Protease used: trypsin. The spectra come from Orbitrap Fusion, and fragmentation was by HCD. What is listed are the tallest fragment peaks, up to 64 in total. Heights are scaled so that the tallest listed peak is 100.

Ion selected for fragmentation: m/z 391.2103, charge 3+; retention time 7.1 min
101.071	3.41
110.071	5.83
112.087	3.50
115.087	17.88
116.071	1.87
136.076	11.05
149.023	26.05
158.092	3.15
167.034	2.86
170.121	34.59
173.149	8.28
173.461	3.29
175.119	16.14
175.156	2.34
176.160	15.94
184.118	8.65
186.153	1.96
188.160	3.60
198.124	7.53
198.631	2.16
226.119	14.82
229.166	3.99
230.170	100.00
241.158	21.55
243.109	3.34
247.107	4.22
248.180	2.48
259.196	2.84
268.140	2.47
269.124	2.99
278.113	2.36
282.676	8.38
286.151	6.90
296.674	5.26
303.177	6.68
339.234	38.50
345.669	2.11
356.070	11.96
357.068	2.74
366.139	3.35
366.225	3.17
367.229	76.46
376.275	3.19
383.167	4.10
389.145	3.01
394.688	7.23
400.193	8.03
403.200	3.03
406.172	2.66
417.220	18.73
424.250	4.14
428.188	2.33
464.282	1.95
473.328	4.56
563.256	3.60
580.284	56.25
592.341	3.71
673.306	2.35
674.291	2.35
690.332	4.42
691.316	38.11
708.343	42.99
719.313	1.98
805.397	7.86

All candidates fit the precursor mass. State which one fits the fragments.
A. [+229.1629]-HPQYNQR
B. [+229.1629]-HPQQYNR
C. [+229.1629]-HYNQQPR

A, which is [+229.1629]-HPQYNQR. Matching b and y ions: 12 for A, 10 for B and 5 for C.

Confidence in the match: confident
Fragment matches:
imm. Q	101.071
imm. H	110.071
imm. R-17	112.087
imm. Y	136.076
y1-17	158.092
y1	175.119
b1^2	184.118
internal PQ-28	198.124
internal PQ	226.119
whole tag	230.170
internal NQ	243.109
internal YN	278.113
y2-17	286.151
b3^2	296.674
y2	303.177
a1	339.234
b1	367.229
y6-17^2	394.688
y3-17	400.193
y6^2	403.200
internal QYN	406.172
y3	417.220
b2	464.282
y4-17	563.256
y4	580.284
b3	592.341
y5-17	691.316
y5	708.343
y6	805.397